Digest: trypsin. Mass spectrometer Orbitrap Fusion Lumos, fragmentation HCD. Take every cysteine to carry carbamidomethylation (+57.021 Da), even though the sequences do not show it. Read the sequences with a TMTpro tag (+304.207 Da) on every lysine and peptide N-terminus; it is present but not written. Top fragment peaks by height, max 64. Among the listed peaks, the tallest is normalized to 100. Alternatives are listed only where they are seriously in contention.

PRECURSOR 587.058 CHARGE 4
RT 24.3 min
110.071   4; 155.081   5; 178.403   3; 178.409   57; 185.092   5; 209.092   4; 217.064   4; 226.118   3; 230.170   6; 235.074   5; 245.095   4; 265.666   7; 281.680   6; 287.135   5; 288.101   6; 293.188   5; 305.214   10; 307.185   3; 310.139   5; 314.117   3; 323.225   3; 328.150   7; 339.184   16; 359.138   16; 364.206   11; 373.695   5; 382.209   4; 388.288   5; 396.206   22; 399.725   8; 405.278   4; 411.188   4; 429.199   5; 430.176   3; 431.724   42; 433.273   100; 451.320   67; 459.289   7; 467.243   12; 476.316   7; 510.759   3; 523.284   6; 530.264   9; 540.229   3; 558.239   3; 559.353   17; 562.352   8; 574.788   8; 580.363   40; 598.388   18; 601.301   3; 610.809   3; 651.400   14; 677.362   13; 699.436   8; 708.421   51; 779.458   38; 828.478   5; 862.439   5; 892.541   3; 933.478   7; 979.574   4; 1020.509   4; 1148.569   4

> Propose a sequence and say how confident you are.
1. QPM[+15.9949]NAASGAAM[+15.9949]SLAGAEK, 0.99

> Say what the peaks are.
b1 at 433.27; y1 at 451.32; y4 at 708.42; y2 at 580.36; y5 at 779.46; PM[+15.9949]N internal at 359.14; y3 at 651.40; b3 at 677.36; tag ion at 305.21; y2-H2O at 562.35; b6 at 933.48; y2-H2O++ at 281.68; b5 at 862.44; M[+15.9949]S internal at 235.07; AASG internal at 287.14; b9 at 1148.57; M[+15.9949]S-H2O internal at 217.06; y7 at 979.57; a1 at 405.28; PM[+15.9949] internal at 245.10; b7 at 1020.51; y6 at 892.54; PM[+15.9949]NA internal at 430.18

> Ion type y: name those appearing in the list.
y1, y2, y3, y4, y5, y6 and y7.